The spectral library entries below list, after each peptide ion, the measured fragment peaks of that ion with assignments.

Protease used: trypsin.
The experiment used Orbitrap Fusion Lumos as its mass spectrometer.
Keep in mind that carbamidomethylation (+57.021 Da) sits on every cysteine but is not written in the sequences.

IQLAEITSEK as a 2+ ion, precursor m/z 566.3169
129.10 = 246 = y1-H2O
131.12 = 2264
147.11 = 367 = y1
185.13 = 266 = internal LA
197.13 = 394 = internal IT-H2O
201.09 = 400 = internal AE
208.10 = 476
214.15 = 635 = a2
215.14 = 199 = internal IT
225.12 = 1613 = b2-NH3
242.15 = 4604 = b2
258.14 = 202 = y2-H2O
276.15 = 265 = y2
296.16 = 161 = internal LAE-H2O
314.17 = 782 = internal LAE
326.17 = 165
355.23 = 687 = b3
363.19 = 1434 = y3
397.21 = 260
415.22 = 226 = internal AEIT
425.20 = 304
446.22 = 187 = y4-H2O
464.23 = 2391 = y4
484.24 = 226
510.29 = 159
538.29 = 193 = b5-NH3
577.32 = 1735 = y5
597.33 = 164
613.28 = 221
688.35 = 306 = y6-H2O
706.36 = 1700 = y6
726.37 = 179
759.38 = 214 = y7-H2O
777.40 = 4453 = y7
854.43 = 183
872.47 = 424 = y8-H2O
890.48 = 10000 = y8
1000.53 = 2363 = y9-H2O
1001.51 = 1932 = y9-NH3
1018.54 = 1040 = y9
Assignment confidence: 0.99